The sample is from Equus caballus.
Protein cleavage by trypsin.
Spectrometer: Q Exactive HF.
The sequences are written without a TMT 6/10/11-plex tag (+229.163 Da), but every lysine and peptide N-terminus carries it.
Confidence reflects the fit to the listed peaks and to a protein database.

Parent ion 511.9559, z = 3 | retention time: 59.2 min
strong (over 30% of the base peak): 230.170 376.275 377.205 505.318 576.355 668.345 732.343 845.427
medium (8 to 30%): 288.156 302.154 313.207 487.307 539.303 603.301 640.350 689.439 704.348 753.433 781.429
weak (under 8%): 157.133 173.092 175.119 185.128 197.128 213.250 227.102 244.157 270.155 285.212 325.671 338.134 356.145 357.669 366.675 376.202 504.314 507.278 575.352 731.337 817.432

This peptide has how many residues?
Number of residues: 9.

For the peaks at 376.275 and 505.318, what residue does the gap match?
gap=129.043; residue=glutamate (E); residue mass=129.043

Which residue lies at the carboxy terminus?
K, lysine.

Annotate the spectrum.
376.275 is y1, 505.318 is y2, 576.355 is y3, 689.439 is y4, 377.205 is b1, 603.301 is b3, 732.343 is b4, 845.427 is b5, 487.307 is y2-H2O, 244.157 is y2-H2O²⁺, 539.303 is b3-CH4SO, 668.345 is b4-CH4SO, 781.429 is b5-CH4SO, 704.348 is a4, 817.432 is a5, 157.133 is int(LA-CO), 185.128 is int(LA), 227.102 is int(PE), 338.134 is int(PEE-H2O), 356.145 is int(PEE), 230.170 is cleaved tag

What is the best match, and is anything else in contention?
M[+15.9949]PEEILAEK (confidence 99%)

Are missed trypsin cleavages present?
None.

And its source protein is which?
Carboxylic ester hydrolase (LOC100050992, A0A3Q2HQV6), residues 375 to 383; the same sequence is also encoded elsewhere (other genes: 6).

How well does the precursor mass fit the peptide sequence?
The calculated m/z equals 511.9581; accordingly, the error equals -4.4 ppm.

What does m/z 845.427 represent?
The identity of the m/z 845.427 peak is b5: the first 5 residues (MPEEI), charge 1+.